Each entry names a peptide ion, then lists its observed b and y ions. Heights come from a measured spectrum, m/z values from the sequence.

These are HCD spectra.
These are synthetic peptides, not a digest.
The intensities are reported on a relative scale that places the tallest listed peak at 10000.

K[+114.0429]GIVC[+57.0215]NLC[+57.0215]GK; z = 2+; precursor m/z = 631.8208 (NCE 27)
- 1116.529 | 1400 (b9)
- 1059.507 | 1300 (b8)
- 1020.497 | 4600 (y9)
- 963.475 | 4500 (y8)
- 899.477 | 2300 (b7)
- 850.391 | 10000 (y7)
- 786.393 | 800 (b6)
- 751.323 | 7700 (y6)
- 672.350 | 1000 (b5)
- 591.292 | 3101 (y5)
- 512.319 | 3899 (b4)
- 477.249 | 1000 (y4)
- 413.251 | 6699 (b3)
- 364.165 | 3999 (y3)
- 300.167 | 2400 (b2)
- 204.134 | 2500 (y2)
- 147.113 | 2200 (y1)

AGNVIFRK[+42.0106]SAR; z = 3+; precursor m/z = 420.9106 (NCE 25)
- 595.344 | 9702 (y10++)
- 566.833 | 7500 (y9++)
- 509.811 | 5298 (y8++)
- 503.294 | 200 (y4)
- 460.277 | 10000 (y7++)
- 403.735 | 4099 (y6++)
- 342.177 | 400 (b4)
- 330.201 | 400 (y5++)
- 243.109 | 1300 (b3)
- 175.119 | 200 (y1)
- 129.066 | 1200 (b2)

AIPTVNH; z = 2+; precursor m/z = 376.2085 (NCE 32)
- 567.289 | 1200 (y5)
- 470.236 | 2900 (y4)
- 369.188 | 1300 (y3)
- 284.148 | 2200 (y5++)
- 270.120 | 3999 (y2)
- 185.128 | 700 (b2)
- 156.077 | 10000 (y1)

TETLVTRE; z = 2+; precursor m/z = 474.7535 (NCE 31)
- 847.452 | 600 (y7)
- 718.409 | 10000 (y6)
- 617.362 | 3601 (y5)
- 504.278 | 5098 (y4)
- 445.229 | 100 (b4)
- 405.209 | 2300 (y3)
- 332.145 | 1000 (b3)
- 309.184 | 100 (y5++)
- 304.162 | 300 (y2)
- 231.098 | 3999 (b2)

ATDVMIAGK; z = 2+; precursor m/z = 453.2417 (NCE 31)
- 834.439 | 1600 (y8)
- 733.391 | 10000 (y7)
- 618.364 | 5000 (y6)
- 519.296 | 7202 (y5)
- 518.228 | 300 (b5)
- 417.723 | 100 (y8++)
- 388.255 | 4600 (y4)
- 387.187 | 600 (b4)
- 288.119 | 2200 (b3)
- 275.171 | 8599 (y3)
- 204.134 | 3799 (y2)
- 173.092 | 4700 (b2)
- 147.113 | 1100 (y1)

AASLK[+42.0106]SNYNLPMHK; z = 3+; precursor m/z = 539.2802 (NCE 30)
- 1273.636 | 400 (y10)
- 1103.530 | 3401 (y9)
- 1016.498 | 1200 (y8)
- 902.455 | 1500 (y7)
- 877.441 | 300 (b8)
- 772.898 | 300 (y13++)
- 739.392 | 2500 (y6)
- 737.380 | 2400 (y12++)
- 735.364 | 400 (b13++)
- 714.378 | 100 (b7)
- 693.864 | 1000 (y11++)
- 637.322 | 5098 (y10++)
- 625.349 | 1801 (y5)
- 552.269 | 1500 (y9++)
- 512.265 | 10000 (y4)
- 508.753 | 200 (y8++)
- 451.731 | 300 (y7++)
- 415.212 | 500 (y3)
- 370.200 | 100 (y6++)
- 343.198 | 100 (b4)
- 313.178 | 100 (y5++)
- 284.172 | 1899 (y2)
- 256.636 | 600 (y4++)
- 230.114 | 1600 (b3)
- 147.113 | 800 (y1)
- 143.081 | 3999 (b2)

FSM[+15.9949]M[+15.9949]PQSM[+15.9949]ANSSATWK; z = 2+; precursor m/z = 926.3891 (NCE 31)
- 1323.600 | 10000 (y12)
- 1098.488 | 3799 (y10)
- 1011.456 | 1400 (y9)
- 864.421 | 3101 (y8)
- 793.384 | 1899 (y7)
- 735.821 | 600 (y13++)
- 679.341 | 3000 (y6)
- 662.304 | 4800 (y12++)
- 592.309 | 2500 (y5)
- 529.179 | 4800 (b4)
- 505.277 | 800 (y4)
- 434.240 | 3501 (y3)
- 382.143 | 7300 (b3)
- 333.192 | 4700 (y2)
- 235.108 | 500 (b2)
- 147.113 | 1700 (y1)

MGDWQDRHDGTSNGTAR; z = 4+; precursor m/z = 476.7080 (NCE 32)
- 878.396 | 700 (y9)
- 800.864 | 1200 (y14++)
- 763.369 | 1899 (y8)
- 750.800 | 300 (b13++)
- 707.825 | 2700 (y13++)
- 706.348 | 700 (y7)
- 693.778 | 900 (b12++)
- 650.262 | 1200 (b11++)
- 643.795 | 1801 (y12++)
- 605.300 | 3799 (y6)
- 599.738 | 1801 (b10++)
- 591.595 | 5601 (y16+++)
- 572.588 | 800 (y15+++)
- 518.268 | 4600 (y5)
- 513.714 | 300 (b8++)
- 508.231 | 600 (y10++)
- 404.225 | 10000 (y4)
- 347.204 | 3201 (y3)
- 304.096 | 1100 (b3)
- 246.156 | 6802 (y2)
- 189.069 | 600 (b2)
- 175.119 | 3701 (y1)
- 174.106 | 300 (y3++)

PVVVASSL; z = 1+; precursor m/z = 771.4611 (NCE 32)
- 575.340 | 200 (y6)
- 553.334 | 700 (b6)
- 476.271 | 400 (y5)
- 466.302 | 1899 (b5)
- 395.265 | 3501 (b4)
- 377.203 | 300 (y4)
- 306.166 | 500 (y3)
- 296.197 | 10000 (b3)
- 219.134 | 400 (y2)
- 197.128 | 6201 (b2)

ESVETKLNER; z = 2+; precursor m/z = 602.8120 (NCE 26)
- 988.542 | 1666 (y8)
- 889.474 | 8335 (y7)
- 760.431 | 10000 (y6)
- 659.383 | 5000 (y5)
- 538.291 | 6665 (y9++)
- 531.289 | 5835 (y4)
- 494.775 | 7500 (y8++)
- 445.193 | 833 (b4)
- 418.204 | 2500 (y3)
- 380.719 | 1666 (y6++)
- 316.150 | 833 (b3)
- 217.082 | 1666 (b2)
- 175.119 | 1666 (y1)

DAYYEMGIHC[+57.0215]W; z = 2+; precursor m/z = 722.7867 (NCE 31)
- 1258.502 | 700 (y9)
- 1095.439 | 4900 (y8)
- 1080.446 | 100 (b9)
- 932.375 | 4800 (y7)
- 830.303 | 200 (b7)
- 803.333 | 5098 (y6)
- 672.292 | 4099 (y5)
- 642.241 | 400 (b5)
- 615.271 | 800 (y4)
- 548.223 | 100 (y8++)
- 513.198 | 800 (b4)
- 502.187 | 10000 (y3)
- 365.128 | 3501 (y2)
- 350.135 | 6602 (b3)
- 205.097 | 300 (y1)
- 187.071 | 2700 (b2)

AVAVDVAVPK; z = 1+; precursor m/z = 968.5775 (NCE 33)
- 798.472 | 200 (y8)
- 727.435 | 100 (y7)
- 725.419 | 1400 (b8)
- 628.366 | 400 (y6)
- 626.351 | 10000 (b7)
- 555.314 | 6699 (b6)
- 513.340 | 900 (y5)
- 456.245 | 9502 (b5)
- 414.271 | 1300 (y4)
- 343.234 | 1400 (y3)
- 341.218 | 2900 (b4)
- 244.166 | 4099 (y2)
- 242.150 | 2700 (b3)
- 171.113 | 1100 (b2)
- 147.113 | 300 (y1)

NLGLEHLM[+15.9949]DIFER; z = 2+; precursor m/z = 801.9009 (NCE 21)
- 1428.683 | 1163 (b12)
- 1318.646 | 465 (y10)
- 1205.562 | 2559 (y9)
- 1152.572 | 1395 (b10)
- 1076.519 | 3721 (y8)
- 1039.488 | 2559 (b9)
- 939.460 | 1860 (y7)
- 924.461 | 465 (b8)
- 826.376 | 2325 (y6)
- 777.425 | 1860 (b7)
- 744.879 | 2094 (y12++)
- 688.337 | 10000 (y11++)
- 679.341 | 698 (y5)
- 664.341 | 1860 (b6)
- 659.827 | 1395 (y10++)
- 603.285 | 930 (y9++)
- 564.314 | 4419 (y4)
- 538.763 | 1163 (y8++)
- 527.282 | 1860 (b5)
- 451.230 | 1628 (y3)
- 398.240 | 1628 (b4)
- 304.162 | 698 (y2)
- 285.156 | 2325 (b3)
- 228.134 | 1628 (b2)
- 175.119 | 1860 (y1)

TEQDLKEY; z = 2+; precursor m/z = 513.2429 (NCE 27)
- 924.431 | 1100 (y7)
- 844.405 | 2400 (b7)
- 795.388 | 10000 (y6)
- 715.362 | 400 (b6)
- 667.330 | 4199 (y5)
- 587.267 | 1000 (b5)
- 552.303 | 2300 (y4)
- 474.183 | 1200 (b4)
- 462.719 | 300 (y7++)
- 439.219 | 3201 (y3)
- 422.706 | 400 (b7++)
- 398.198 | 1000 (y6++)
- 359.156 | 800 (b3)
- 311.124 | 500 (y2)
- 231.098 | 9702 (b2)
- 182.081 | 3101 (y1)